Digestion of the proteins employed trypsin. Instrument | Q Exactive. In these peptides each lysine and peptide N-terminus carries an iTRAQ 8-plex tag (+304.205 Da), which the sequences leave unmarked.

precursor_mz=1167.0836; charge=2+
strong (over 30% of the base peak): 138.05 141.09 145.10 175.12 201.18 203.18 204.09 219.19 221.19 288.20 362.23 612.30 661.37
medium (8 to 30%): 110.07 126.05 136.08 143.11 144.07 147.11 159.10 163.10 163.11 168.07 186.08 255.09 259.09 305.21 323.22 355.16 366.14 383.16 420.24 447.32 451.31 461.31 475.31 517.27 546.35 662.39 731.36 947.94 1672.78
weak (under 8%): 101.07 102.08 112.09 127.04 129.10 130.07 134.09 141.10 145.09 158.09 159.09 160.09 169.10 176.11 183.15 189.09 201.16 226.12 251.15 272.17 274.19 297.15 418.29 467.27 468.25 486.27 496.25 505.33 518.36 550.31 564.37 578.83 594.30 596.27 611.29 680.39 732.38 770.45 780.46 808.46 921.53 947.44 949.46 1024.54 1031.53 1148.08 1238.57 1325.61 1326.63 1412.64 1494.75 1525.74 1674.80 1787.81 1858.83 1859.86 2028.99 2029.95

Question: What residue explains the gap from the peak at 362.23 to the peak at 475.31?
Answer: Measured gap 113.08 versus residue mass 113.08: a match to leucine or isoleucine (L/I).

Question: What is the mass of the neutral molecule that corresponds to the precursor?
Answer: Subtract 1.00728 from the m/z and multiply the result by 2: 2332.153 Da.

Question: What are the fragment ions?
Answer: 101.07 is imm. Q; 112.09 is imm. R-NH3; 136.08 is imm. Y; 158.09 is y1-NH3; 175.12 is y1; 288.20 is y2; 362.23 is b1; 447.32 is a2; 475.31 is b2; 517.27 is y4; 518.36 is a3; 546.35 is b3; 661.37 is b4; 731.36 is y6; 808.46 is b5; 921.53 is b6; 947.44 is y8; 1238.57 is y10; 1325.61 is y11; 1412.64 is y12; 1525.74 is y13; 1672.78 is y14; 1787.81 is y15; 1858.83 is y16

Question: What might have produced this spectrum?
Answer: GIADFLSSYQTDVDNDLR
Chance of being right: 99%

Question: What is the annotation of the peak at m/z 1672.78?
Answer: What appears at m/z 1672.78 is y14, namely the last 14 residues (FLSSYQTDVDNDLR), charge 1+.

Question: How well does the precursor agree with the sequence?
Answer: Theoretical m/z 1167.0818; mass error +1.6 ppm.

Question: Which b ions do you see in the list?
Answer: b1, b2, b3, b4, b5 and b6.

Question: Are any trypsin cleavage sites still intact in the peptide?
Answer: None were missed.